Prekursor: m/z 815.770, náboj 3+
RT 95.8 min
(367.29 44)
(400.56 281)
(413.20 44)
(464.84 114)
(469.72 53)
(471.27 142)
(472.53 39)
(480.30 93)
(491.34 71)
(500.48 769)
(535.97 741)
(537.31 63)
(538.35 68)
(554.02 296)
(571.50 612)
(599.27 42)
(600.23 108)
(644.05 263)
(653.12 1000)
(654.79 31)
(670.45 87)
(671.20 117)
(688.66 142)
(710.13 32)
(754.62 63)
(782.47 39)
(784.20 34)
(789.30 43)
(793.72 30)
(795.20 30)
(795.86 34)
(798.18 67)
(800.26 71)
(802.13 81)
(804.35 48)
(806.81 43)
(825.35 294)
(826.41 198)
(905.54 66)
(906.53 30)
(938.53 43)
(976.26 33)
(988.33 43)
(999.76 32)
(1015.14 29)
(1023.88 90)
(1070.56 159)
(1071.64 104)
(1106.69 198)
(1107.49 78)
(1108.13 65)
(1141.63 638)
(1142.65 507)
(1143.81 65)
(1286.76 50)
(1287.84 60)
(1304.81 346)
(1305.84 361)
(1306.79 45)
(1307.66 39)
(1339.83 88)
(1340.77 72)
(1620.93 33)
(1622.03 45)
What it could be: {"(+229.16)-QIEAEQAAAPTPALPEGAAPAGR": "firm"}
Chemical formula: C103[13C]4H174N29[15N]O35; Protein: RNA cytidine acetyltransferase (PAPYR_795, A0ABQ8UV75); Location: 292-314; Measured neutral mass: 2444.288 Da; Peptide ends: one end was not made by the enzyme; Order taken from the database: Q1-E3, P10-T11, P12-A13, P15-E16, G17-A19, P20-R23
Peak labels: y9^2+ at 413.20; b6^2+ at 464.84; y10^2+ at 469.72; y5 or b2 at 471.27; b7^2+ at 500.48; b8^2+ at 535.97; y12^2+ at 554.02; b9^2+ at 571.50; y7 at 599.27; b3 at 600.23; y14-H2O^2+ at 644.05; y14^2+ at 653.12; b11^2+ at 670.45; b4 at 671.20; y15^2+ at 688.66; b13^2+ at 754.62; b5-H2O at 782.47; b5 at 800.26; b14-H2O^2+ at 802.13; y9 at 825.35; y9 M+1 at 826.41; y10 at 938.53; b19^2+ at 1023.88; b8 at 1070.56; b8 M+1 at 1071.64; y12 at 1106.69; b9 at 1141.63; b9 M+1 at 1142.65; y14-H2O at 1286.76; y14 at 1304.81; b11 at 1339.83; b11 M+1 at 1340.77; b14 at 1620.93

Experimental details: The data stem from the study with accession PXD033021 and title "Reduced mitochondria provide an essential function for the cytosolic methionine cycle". Source organism: Paratrimastix pyriformis. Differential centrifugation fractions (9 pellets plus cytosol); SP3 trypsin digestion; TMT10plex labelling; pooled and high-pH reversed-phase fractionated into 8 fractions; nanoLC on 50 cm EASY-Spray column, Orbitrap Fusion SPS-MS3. Conditions of this sample: material: cells; tmt channels: differential centrifugation subcellular fractions (LOPIT). The digesting enzyme was trypsin. Fragmentation by CID; spectra measured on Orbitrap Fusion. Low-resolution MS/MS; allow 0.5 m/z on fragment masses.